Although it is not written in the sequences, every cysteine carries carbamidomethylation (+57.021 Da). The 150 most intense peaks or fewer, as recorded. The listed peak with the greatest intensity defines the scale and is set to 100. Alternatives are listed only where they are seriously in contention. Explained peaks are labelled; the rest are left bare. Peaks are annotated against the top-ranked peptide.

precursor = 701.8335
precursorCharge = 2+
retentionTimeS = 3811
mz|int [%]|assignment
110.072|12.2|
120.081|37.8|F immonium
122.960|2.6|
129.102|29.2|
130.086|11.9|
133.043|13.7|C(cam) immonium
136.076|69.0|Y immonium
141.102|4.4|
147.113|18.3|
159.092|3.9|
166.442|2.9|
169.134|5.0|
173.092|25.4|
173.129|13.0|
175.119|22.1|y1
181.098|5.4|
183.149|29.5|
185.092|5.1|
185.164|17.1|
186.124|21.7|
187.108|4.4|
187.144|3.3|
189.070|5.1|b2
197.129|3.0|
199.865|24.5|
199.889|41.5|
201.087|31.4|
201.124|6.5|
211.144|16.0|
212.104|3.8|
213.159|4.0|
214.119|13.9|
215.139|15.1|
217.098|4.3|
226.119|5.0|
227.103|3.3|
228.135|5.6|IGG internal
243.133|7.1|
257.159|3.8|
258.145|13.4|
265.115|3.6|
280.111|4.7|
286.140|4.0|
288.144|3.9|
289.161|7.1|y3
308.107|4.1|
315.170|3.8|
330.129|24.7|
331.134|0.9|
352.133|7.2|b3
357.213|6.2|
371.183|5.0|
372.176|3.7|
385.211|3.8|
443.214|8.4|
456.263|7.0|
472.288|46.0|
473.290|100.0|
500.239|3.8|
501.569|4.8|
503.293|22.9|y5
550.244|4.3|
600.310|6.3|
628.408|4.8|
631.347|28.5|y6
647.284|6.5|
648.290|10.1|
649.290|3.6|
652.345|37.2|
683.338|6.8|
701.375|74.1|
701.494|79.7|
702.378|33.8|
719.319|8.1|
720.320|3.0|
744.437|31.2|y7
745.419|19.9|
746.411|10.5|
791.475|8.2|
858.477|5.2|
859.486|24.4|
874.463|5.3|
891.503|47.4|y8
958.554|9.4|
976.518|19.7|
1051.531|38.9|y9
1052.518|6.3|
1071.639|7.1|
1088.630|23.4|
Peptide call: MGYCFLQTIGGR
Chance of being right: 99%
Modifications: only the fixed ones | Elemental formula: C61H95N17O17S2 | Calculated monoisotopic mass: 1401.6533 Da | Protein: Fibrillin-2 (LOC100577456, A0A7M7MRJ5) | Residues: 2339-2350 | Organism: Apis mellifera | Order not fixed by the main ion series: M1-G2, T8-I9

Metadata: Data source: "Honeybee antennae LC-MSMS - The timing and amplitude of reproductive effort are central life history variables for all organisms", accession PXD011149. Organism: Apis mellifera. The protease used was trypsin. Instrument used: Q Exactive.